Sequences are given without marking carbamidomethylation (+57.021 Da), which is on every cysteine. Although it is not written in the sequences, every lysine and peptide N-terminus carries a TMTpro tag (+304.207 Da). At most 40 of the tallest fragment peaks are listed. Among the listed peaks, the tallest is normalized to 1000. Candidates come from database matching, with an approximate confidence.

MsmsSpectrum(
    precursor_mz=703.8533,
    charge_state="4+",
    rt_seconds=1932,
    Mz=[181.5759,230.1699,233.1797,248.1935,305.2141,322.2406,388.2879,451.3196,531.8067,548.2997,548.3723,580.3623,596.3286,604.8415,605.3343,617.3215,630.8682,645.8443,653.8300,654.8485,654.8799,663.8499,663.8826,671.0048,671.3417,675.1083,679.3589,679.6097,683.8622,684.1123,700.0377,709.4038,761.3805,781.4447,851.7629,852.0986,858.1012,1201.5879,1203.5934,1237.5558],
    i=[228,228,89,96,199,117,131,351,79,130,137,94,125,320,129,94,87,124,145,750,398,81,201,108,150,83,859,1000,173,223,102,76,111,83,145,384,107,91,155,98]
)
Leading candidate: GADS(ph)GGEKEEGANREGEK
How sure: 60%
Runners-up: something else (40%)
Neutral mass: 2811.384 Da
Peak identities: 305.2141 -> tag ion | 451.3196 -> y1 | 548.2997 -> b3 | 580.3623 -> y2 | 617.3215 -> b4-H3PO4 | 679.3589 -> precursor-H3PO4^4 | 679.6097 -> precursor-H3PO4^4 M+1 | 700.0377 -> y14^3

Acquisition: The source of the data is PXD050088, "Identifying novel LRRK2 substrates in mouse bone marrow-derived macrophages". The sample was prepared from Mus musculus. Sample details: material: bone marrow-derived macrophages. Protease: trypsin. Fragmentation by HCD; spectra measured on Orbitrap Eclipse.